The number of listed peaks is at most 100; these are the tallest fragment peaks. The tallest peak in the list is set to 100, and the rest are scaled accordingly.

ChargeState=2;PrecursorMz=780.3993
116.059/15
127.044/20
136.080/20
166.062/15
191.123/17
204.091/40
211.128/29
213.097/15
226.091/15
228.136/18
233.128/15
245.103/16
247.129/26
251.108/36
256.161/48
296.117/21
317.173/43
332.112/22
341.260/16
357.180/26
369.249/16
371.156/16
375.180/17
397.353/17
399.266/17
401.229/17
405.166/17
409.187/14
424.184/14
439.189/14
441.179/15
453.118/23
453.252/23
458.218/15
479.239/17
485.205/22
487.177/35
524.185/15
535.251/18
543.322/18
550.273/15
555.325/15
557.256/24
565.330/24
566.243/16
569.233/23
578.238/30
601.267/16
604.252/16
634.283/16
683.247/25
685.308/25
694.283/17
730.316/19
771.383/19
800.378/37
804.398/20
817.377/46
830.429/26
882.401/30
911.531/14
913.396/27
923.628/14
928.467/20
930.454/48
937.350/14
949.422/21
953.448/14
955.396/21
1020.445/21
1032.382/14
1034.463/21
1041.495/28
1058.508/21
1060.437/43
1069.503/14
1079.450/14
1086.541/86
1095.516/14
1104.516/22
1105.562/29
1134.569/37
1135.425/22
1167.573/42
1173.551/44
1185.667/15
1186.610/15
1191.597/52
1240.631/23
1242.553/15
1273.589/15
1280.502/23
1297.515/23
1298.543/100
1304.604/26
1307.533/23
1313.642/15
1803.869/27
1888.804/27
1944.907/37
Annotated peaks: 247.129 is y2; 256.161 is b3; 341.260 is a4; 357.180 is y3-H2O; 369.249 is b4; 375.180 is y3; 458.218 is y8-NH3++; 535.251 is b11-NH3++; 771.383 is prec-H2O++; 804.398 is y7; 1069.503 is b11-NH3; 1086.541 is b11; 1104.516 is y10; 1167.573 is b12-H2O; 1173.551 is y11-H2O; 1304.604 is y12; 1313.642 is b13
Best candidate: AAILSGDKSENVQDL, secure, 99%
Modifications: none; Formula: C65H110N18O26; Theoretical neutral mass: 1558.7839 Da; Intensity explained: 20%; Source protein: Heat shock cognate 71 kDa protein (HSPA8, P11142); Organism: Homo sapiens; Measured neutral mass: 1558.784 Da

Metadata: Origin (species): Homo sapiens. The sample: run type: fraction series; strain: IHW09023; material: HLA-homozygous B lymphoblastoid cells; medium: RPMI with 15% fetal bovine serum and sodium pyruvate; extract: HLA-DQ-bound peptides (SPVL3 antibody affinity eluate); fraction: RP-HPLC fraction 19. Protease: none. Note that the instrument was TripleTOF 5600.